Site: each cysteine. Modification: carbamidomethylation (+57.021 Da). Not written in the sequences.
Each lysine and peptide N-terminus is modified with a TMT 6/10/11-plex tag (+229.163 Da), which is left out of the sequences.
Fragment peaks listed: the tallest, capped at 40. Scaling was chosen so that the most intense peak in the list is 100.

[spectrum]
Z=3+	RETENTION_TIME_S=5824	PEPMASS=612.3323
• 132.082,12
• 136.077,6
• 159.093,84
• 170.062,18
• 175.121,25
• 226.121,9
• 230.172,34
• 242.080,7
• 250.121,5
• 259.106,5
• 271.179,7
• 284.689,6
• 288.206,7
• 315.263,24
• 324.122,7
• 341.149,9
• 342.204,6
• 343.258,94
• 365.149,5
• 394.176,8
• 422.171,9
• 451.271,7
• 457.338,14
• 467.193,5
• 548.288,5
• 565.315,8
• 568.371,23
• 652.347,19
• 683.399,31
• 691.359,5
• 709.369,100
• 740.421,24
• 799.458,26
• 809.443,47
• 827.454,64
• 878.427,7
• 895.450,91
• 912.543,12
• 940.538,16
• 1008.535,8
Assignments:
* 709.369 = y6
* 343.258 = b1
* 895.450 = y7
* 159.093 = imm W
* 827.454 = b6
* 809.443 = b6-H2O
* 230.172 = tag ion
* 683.399 = b4
* 799.458 = a6
* 175.121 = y1
* 315.263 = a1
* 740.421 = b5
* 568.371 = b3
* 652.347 = y5
* 940.538 = b7
* 912.543 = a7
* 341.149 = int(PQD)
* 226.121 = int(PQ)
* 422.171 = int(GSNY)
* 1008.535 = y8
* 565.315 = y4
* 271.179 = y2-NH3
* 288.206 = y2
* 451.271 = y3
* 878.427 = y7-NH3
* 136.077 = imm Y
* 259.106 = int(GSN)
* 691.359 = y6-H2O
* 548.288 = y9 2+
* 365.149 = int(SNY)
Sequence: LPQDGSIWGSNYIR
Certainty: 0.99
Mods: only the fixed ones; Formula: C80[13C]4H128N21[15N]O24; Calculated mass: 1833.9576 Da; Precursor mass error: +9.5 ppm; Explained intensity: 90%; Cleavages seen: 12 of 13; Organism: Desulfitobacterium hafniense; Measured neutral mass: 1833.975 Da

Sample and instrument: Sample species: Desulfitobacterium hafniense DCB-2. The sample: strain: DCB-2; material: cells; extract: OFF-Gel peptide fraction; fraction: 06. Proteins were subjected to digestion with trypsin. Instrument used: Orbitrap Fusion Lumos. Fragmentation used: HCD.